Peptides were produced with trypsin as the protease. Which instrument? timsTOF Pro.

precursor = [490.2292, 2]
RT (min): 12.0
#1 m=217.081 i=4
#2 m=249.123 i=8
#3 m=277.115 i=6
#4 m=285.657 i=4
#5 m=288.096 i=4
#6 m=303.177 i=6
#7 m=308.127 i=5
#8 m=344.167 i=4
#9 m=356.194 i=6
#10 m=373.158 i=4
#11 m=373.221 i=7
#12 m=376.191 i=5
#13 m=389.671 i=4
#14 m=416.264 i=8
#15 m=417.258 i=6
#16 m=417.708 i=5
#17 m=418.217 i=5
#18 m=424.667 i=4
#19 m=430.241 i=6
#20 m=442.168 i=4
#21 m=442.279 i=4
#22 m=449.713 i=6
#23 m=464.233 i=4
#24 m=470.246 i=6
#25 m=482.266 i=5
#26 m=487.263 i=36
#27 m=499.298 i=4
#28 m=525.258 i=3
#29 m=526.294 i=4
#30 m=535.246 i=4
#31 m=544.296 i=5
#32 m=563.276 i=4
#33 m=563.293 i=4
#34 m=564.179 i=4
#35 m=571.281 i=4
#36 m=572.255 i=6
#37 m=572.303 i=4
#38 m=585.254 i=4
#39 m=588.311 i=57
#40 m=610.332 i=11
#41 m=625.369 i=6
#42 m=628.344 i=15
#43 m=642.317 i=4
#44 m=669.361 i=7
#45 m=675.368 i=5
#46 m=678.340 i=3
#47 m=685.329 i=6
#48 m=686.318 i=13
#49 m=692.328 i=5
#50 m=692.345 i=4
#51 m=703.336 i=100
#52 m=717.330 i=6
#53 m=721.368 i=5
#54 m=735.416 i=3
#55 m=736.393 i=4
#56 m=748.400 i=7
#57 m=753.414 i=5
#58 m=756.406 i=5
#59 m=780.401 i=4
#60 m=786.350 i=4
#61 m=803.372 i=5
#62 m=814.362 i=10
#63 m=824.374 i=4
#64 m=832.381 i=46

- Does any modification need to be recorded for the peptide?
  No reportable modification.

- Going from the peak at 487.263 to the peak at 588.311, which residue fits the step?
  The separation is 101.048, consistent with threonine (T) at residue mass 101.048.

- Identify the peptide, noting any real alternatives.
  FEDTGGPTR
Probability correct: 99%

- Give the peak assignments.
  - 373.221: y3
- 430.241: y4
- 487.263: y5
- 588.311: y6
- 703.336: y7
- 832.381: y8
- 277.115: b2
- 356.194: y3-NH3
- 571.281: y6-NH3
- 685.329: y7-H2O
- 686.318: y7-NH3
- 814.362: y8-H2O
- 249.123: a2
- 217.081: internal-DT